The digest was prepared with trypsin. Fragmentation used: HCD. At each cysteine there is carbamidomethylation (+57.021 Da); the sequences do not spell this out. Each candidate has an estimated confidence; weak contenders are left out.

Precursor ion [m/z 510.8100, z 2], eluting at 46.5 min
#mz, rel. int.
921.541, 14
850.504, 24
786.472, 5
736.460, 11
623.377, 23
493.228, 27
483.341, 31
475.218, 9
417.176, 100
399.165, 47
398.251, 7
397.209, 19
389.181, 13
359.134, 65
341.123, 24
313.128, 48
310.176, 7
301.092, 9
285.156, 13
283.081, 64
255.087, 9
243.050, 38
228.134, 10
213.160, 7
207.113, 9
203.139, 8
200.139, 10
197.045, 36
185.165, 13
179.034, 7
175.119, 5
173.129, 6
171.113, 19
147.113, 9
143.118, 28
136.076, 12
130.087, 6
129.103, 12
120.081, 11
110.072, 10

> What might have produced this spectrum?
VANIILSYK
Assignment confidence: 99%

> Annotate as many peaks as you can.
129.103 y1-H2O, 130.087 y1-NH3, 136.076 Imm-Y, 143.118 a2, 147.113 y1, 171.113 b2, 285.156 b3, 310.176 y2, 397.209 y3, 623.377 y5, 736.460 y6, 850.504 y7, 921.541 y8

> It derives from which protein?
Spatacsin (SPG11, Q96JI7), residues 1274 to 1282.

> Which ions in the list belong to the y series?
y1, y2, y3, y5, y6, y7 and y8.

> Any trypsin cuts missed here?
None were missed.